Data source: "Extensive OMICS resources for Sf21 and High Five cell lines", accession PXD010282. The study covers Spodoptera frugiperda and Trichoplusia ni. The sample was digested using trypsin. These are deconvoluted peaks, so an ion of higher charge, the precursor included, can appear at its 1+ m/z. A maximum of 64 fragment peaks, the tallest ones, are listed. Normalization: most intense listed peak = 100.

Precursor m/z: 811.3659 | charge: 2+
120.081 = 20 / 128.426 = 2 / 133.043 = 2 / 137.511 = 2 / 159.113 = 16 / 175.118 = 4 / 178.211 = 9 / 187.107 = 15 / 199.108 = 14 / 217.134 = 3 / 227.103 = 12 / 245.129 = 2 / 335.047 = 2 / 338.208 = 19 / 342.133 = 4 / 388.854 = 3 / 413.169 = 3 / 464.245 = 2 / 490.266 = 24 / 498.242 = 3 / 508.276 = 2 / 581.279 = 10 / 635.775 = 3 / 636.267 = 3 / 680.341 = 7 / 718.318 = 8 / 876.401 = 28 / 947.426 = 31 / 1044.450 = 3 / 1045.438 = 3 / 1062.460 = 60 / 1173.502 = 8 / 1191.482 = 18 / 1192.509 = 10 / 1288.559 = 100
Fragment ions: {"imm(F)": 120.081, "a2": 159.113, "y1": 175.118, "b2": 187.107, "int. PE-CO": 199.108, "int. FP-CO": 217.134, "int. PE": 227.103, "int. FP": 245.129, "int. PEN(deam)A": 413.169, "y11-H2O^2+": 635.775, "y11-NH3^2+": 636.267, "y12^2+": 718.318, "y7": 876.401, "b9": 947.426, "y9-H2O": 1044.450, "y9-NH3": 1045.438, "y9": 1062.460, "y10-H2O": 1173.502, "y10": 1191.482, "y11": 1288.559}
Plausible peptides:
1. SVFPEN(deam)ASNNEWAR: confident, 99%
Mods: deamidation on N6; Chemical formula: C70H100N20O25; Theoretical neutral mass: 1620.7168 Da; Mass error: +0.2 ppm; Explained intensity: 78%; Bond coverage: 7 of 13; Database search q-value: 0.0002; Observed mass: 1620.717 Da; Order taken from the database: S1-V2, N6-A7, S8-N9, N10-A13